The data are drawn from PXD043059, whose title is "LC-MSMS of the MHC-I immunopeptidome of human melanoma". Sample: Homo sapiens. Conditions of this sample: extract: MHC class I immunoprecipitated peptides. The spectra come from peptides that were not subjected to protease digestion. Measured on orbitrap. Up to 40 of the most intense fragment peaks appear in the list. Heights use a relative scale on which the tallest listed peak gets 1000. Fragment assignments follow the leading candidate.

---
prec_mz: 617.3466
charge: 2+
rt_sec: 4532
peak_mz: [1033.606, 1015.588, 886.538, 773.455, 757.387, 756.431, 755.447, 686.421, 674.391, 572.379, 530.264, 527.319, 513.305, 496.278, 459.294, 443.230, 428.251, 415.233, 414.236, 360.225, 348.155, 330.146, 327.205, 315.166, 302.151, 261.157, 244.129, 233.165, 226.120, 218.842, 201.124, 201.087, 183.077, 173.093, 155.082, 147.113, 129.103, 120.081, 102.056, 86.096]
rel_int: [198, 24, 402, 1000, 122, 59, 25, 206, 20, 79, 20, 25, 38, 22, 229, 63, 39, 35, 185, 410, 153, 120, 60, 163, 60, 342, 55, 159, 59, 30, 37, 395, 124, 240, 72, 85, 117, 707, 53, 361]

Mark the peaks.
  147.113 y1 +K
  261.157 y2 +N
  360.225 y3 +V
  459.294 y4 +V
  572.379 y5 +L
  686.421 y6 +N
  773.455 y7 +S
  886.538 y8 +L
  1033.606 y9 +F
  201.087 b2 +EA
  348.155 b3 +F
  129.103 y1-18
  244.129 y2-17
  755.447 y7-18
  756.431 y7-17
  1015.588 y9-18
  183.077 b2-18
  330.146 b3-18
  443.230 b4-18
  530.264 b5-18
  757.387 b7-18
  102.056 a1
  173.093 a2
  201.124 int(LS)
  315.166 int(LSN)
  327.205 int(NLV)
  414.236 int(SNLV)
  428.251 int(LSNL)
  86.096 imm L/I
  120.081 imm F

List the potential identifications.
- EAFLSNLVVNK 99%

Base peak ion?
The peak at m/z 773.455 is y7: the last 7 residues (SNLVVNK), charge 1+.

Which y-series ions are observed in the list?
y1, y2, y3, y4, y5, y6, y7, y8 and y9.

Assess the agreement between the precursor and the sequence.
Theory gives m/z 617.3455; the error is then +1.7 ppm.

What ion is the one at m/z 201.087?
The m/z 201.087 peak is b2, meaning the first 2 residues (EA), charge 1+.